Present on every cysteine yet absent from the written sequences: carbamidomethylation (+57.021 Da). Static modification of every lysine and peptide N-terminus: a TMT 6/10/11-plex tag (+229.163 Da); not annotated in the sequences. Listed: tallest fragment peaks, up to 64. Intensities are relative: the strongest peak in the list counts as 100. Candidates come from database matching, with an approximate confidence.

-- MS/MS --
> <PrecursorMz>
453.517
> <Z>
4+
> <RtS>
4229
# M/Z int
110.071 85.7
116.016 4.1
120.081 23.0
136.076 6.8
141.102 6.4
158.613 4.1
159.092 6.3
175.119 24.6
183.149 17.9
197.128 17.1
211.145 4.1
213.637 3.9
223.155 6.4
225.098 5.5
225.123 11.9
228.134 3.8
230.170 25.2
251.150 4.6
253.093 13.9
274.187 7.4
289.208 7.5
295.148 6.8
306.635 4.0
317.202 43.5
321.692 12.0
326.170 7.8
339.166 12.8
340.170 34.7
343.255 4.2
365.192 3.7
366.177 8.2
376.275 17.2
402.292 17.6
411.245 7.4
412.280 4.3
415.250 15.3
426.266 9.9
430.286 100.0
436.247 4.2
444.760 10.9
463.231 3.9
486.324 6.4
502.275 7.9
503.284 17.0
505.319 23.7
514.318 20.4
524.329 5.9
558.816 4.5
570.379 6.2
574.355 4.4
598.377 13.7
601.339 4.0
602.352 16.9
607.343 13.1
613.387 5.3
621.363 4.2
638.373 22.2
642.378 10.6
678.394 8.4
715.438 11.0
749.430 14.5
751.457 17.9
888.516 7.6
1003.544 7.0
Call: SLPAPLDHINLHVR
Confidence in the match: 0.99
Formula: C79[13C]4H136N23[15N]O21 | Backbone bonds with an ion: 12 of 13 | Precursor neutral mass: 1810.039 Da | Order not fixed by the main ion series: P3-A4
Explained peaks:
* 430.29 = b2
* 110.07 = Imm-H
* 317.20 = b1
* 230.17 = intact tag
* 175.12 = y1
* 638.37 = y5
* 183.15 = int(LP-CO)
* 751.46 = y6
* 402.29 = a2
* 253.09 = int(DH)
* 598.38 = b4
* 607.34 = y10²⁺
* 444.76 = y7²⁺
* 366.18 = int(LDH)
* 502.28 = y8²⁺
* 326.17 = int(PLD)
* 888.52 = y7
* 289.21 = a1
* 411.25 = y3
* 274.19 = y2
* 1003.54 = y8
* 223.16 = int(HI-CO)
* 570.38 = a4
* 524.33 = y4
* 225.10 = int(DH-CO)
* 251.15 = int(HI)
* 558.82 = y9²⁺
* 436.25 = y7-NH3²⁺
* 211.15 = int(LP)
* 463.23 = int(PLDH)
* 228.13 = int(IN)
* 365.19 = int(HIN)

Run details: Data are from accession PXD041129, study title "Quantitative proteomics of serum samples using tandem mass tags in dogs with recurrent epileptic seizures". Taxon: Canis lupus. Peptides were generated by digestion with trypsin. Data were collected on Q Exactive.